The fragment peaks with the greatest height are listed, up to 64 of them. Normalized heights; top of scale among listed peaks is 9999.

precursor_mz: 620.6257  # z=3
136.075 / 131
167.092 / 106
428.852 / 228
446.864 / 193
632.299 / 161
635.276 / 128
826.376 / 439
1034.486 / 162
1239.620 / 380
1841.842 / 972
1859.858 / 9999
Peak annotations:
| m/z | ion |
|---|---|
| 1859.858 | prec |
| 826.376 | y6 |
| 1034.486 | b9 |
| 632.299 | y5 |
| 635.276 | b5 |
Top hit: RFDSELSQAH(+57.02)EEAQR
Confidence: 40%
Other candidates: something else (confidence 60%)
Measured neutral mass: 1858.855 Da

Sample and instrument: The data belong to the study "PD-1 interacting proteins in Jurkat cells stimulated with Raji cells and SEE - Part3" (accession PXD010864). The sample derives from Homo sapiens. Recorded for this sample: strain: Jurkat T cells with Raji B cells; material: cell lysate; extract: Strep-Tactin affinity purification of PD-1 complexes. The proteins had been digested by trypsin. Data acquired on Orbitrap Fusion Lumos. Note that fragments of known charge are reported as if singly charged.